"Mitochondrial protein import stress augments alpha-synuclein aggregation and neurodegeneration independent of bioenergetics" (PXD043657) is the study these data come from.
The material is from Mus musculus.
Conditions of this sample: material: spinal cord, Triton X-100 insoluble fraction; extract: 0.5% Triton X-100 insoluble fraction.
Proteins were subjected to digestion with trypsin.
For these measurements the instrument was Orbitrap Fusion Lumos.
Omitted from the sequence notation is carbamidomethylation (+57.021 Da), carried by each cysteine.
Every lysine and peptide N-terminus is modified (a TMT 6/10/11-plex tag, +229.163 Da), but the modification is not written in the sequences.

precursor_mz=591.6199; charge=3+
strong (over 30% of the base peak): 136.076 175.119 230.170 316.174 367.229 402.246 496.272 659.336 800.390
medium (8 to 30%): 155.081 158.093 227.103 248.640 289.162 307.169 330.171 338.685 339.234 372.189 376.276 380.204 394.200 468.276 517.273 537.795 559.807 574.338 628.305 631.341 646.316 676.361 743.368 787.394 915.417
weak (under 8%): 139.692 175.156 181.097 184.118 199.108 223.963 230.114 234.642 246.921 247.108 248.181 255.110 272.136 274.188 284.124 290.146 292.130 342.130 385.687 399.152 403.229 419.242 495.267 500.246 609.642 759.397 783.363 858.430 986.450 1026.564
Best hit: HEYQAN[+0.9840]GPEDLNR, 90%
Modifications: deamidation on N6 | Formula: C72[13C]4H114N21[15N]O27 | Theoretical neutral mass: 1771.8328 Da | Intensity explained: 79% | Protein match: Destrin (Dstn, Q9R0P5) | Residues: 133-145 | Species: Mus musculus
Identified fragments:
y1 175.119
y2 289.162
y3 402.246
y4 517.273
y5 646.316
y6 743.368
y6(2+) 372.189
y7 800.390
y8 915.417
y9 986.450
b1 367.229
b1(2+) 184.118
b2 496.272
b2(2+) 248.640
b3 659.336
b3(2+) 330.171
b4 787.394
b4(2+) 394.200
b5 858.430
y1-NH3 158.093
y2-NH3 272.136
y4-NH3 500.246
y5-H2O 628.305
y7-NH3 783.363
b4-NH3(2+) 385.687
a1 339.234
a2 468.276
a3 631.341
a4 759.397
internal GP 155.081
internal PE-CO 199.108
internal PE 227.103
internal GPE 284.124
internal YQ 292.130
internal PED 342.130
internal N[+0.9840]GPE 399.152
immonium Y 136.076
intact tag 230.170